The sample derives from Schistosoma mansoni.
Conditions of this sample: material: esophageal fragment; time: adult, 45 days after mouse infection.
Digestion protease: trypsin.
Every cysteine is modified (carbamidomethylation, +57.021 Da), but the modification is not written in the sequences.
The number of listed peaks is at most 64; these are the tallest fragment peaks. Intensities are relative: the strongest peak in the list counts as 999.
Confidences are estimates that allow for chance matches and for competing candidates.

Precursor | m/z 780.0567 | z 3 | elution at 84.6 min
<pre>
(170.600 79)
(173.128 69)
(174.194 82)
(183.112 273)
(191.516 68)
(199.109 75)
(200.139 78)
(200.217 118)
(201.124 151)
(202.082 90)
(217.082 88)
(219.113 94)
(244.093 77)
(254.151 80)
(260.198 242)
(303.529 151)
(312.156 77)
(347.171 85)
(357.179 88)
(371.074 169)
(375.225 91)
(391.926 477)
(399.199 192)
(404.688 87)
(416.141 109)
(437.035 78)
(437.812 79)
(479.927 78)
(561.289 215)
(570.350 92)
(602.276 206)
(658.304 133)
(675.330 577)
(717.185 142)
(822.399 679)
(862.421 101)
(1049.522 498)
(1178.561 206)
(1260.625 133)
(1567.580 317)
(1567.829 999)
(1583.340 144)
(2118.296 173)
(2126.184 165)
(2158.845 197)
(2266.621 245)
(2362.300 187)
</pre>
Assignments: {"173.13": "a2", "183.11": "b2-18", "201.12": "b2", "202.08": "int NS", "217.08": "int SE", "219.11": "int FA", "244.09": "int EN", "254.15": "b3-18", "260.20": "y2", "347.17": "int FAQ", "357.18": "int QVE", "375.23": "y3", "416.14": "int NGED", "561.29": "y5", "602.28": "b6", "658.30": "y6-17", "675.33": "y6", "822.40": "y7", "862.42": "b8", "1049.52": "y9", "1178.56": "y10", "1260.63": "y11-17"}
Assignment: LSANSEIFAQVENLFNGEDLK (prob. 99%)
Modified residues: none | Formula: C103H160N26O36 | Precursor mass error: -0.2 ppm | Matched intensity: 49% | Bond coverage: 10 of 20 | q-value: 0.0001 | Measured neutral mass: 2337.148 Da | Residues the ladder does not order: L1-S2, A3-E6, I7-F8, A9-V11, N13-L14, G17-E18, L20-K21